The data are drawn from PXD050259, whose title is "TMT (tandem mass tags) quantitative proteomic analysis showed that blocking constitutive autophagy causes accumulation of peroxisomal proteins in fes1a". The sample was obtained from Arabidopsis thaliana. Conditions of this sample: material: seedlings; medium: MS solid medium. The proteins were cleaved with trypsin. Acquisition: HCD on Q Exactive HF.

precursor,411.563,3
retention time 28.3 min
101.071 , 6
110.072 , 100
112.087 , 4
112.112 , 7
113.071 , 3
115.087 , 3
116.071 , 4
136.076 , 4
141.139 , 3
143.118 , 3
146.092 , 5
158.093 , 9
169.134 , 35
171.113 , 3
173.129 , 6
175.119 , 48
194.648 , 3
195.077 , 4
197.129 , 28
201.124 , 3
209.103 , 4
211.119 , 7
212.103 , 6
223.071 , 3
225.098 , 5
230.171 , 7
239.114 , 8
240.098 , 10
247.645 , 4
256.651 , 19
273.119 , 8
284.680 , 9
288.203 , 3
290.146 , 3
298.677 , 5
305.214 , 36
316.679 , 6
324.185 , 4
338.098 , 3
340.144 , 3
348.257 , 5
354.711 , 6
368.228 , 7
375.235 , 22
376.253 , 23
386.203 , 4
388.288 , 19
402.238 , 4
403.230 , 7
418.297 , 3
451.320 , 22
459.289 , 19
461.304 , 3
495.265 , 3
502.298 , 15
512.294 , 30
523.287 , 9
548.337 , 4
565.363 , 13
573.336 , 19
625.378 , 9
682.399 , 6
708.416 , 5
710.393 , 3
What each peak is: y1 at 175.119, y2 at 290.146, y3 at 403.230, y4 at 502.298, y5 at 573.336, y6 at 710.393, b1 at 376.253, b2 at 523.287, y1-NH3 at 158.093, y2-NH3 at 273.119, y3-NH3 at 386.203, b2-CH4SO at 459.289, a1 at 348.257, immonium H at 110.072, immonium R-NH3 at 112.087, tag ion at 305.214
Potential peptides:
#1 (+304.21)-AM(+15.99)HAVIDR (prob. 0.99)
Calculated mass: 1231.6668 Da
Source protein: Ribulose bisphosphate carboxylase large chain (rbcL, O03042)
Residues: 296-303
Species: Arabidopsis thaliana
Order not fixed by the main ion series: none